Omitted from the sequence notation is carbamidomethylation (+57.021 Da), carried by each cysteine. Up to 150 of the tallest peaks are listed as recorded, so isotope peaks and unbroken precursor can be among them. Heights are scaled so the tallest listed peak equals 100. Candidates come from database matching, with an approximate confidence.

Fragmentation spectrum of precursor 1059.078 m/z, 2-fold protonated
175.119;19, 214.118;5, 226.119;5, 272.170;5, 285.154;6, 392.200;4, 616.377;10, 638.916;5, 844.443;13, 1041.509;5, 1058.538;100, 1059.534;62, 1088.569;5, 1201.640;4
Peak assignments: 175.119 y1, 616.377 y6, 285.154 b4, 226.119 int APG, 1088.569 y12, 214.118 b3, 1201.640 y13
Best candidate: GGVAVAPGGHLLASGAADGTVALR
How sure: good
Lower-ranked matches: n/a
PTMs: none | Calculated monoisotopic mass: 2116.1389 Da | Matched intensity: 22% | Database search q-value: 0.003 | Observed mass: 2116.141 Da | Residues the ladder does not order: G1-V3, V5-L11, A13-D18, G19-L23

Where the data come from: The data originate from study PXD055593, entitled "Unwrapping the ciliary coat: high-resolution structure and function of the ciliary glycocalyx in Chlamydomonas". The sample under study is from Chlamydomonas reinhardtii. Sample conditions: strain: M32; genotype: wild type; material: isolated cilia. enzyme=trypsin. Instrument used: Q Exactive HF. Fragmentation used: HCD.